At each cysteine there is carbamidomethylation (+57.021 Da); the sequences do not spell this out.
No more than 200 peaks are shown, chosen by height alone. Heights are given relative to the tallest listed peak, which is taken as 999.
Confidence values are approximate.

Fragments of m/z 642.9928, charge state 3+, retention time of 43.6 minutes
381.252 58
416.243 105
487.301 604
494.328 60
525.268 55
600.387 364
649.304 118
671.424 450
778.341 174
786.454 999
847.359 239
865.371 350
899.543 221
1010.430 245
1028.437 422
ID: GPHEDLESYLDAIAQLR
How sure: 99%
Not ruled out: none
Mods: none
Share of listed intensity explained: 94%
Bond coverage: 8 of 16
Order not shown by the fragments: G1-L6, A14-R17
Fragment assignments: 786.454 -> y7, 487.301 -> y4, 671.424 -> y6, 1028.437 -> b9, 600.387 -> y5, 865.371 -> b8, 1010.430 -> b9-H2O, 847.359 -> b8-H2O, 899.543 -> y8, 778.341 -> b7, 649.304 -> b6

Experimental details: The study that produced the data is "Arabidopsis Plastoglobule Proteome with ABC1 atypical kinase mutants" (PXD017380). The sample was prepared from Arabidopsis thaliana. Experimental condition: strain: Col-0; time: 2.5 weeks growth; medium: soil, 16 hour photoperiod. The protease here was trypsin. Run on Q Exactive.